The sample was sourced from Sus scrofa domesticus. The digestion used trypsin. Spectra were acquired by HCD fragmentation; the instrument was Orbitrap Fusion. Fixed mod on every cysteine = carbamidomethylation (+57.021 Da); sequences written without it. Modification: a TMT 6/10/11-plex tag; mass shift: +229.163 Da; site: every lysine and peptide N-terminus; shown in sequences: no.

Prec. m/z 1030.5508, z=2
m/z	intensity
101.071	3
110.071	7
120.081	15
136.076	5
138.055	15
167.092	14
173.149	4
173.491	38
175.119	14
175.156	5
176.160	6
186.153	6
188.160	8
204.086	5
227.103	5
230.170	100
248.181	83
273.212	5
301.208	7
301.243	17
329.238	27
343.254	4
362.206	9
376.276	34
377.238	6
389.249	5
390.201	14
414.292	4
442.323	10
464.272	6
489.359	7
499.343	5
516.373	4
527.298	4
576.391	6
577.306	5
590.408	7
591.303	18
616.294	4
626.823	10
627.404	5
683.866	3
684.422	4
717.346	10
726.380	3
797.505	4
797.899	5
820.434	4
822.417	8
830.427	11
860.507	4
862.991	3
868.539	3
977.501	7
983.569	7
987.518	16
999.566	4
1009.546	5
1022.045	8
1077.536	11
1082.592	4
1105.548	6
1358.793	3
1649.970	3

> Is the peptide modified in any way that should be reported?
Modifications to report: none.

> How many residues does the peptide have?
17 residues long.

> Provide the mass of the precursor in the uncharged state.
(m/z − 1.00728) × 2 = 2059.087 Da.

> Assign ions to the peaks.
175.119 (y1), 389.249 (y3), 1077.536 (y9), 717.346 (y13(2+)), 329.238 (b1), 442.323 (b2), 499.343 (b3), 627.404 (b4), 684.422 (b5), 797.505 (b6), 868.539 (b7), 983.569 (b8), 301.243 (a1), 1022.045 (prec-NH3(2+)), 101.071 (immonium Q), 230.170 (tag ion)

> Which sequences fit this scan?
VLGQGLADSACQLETLR
Certainty: 99%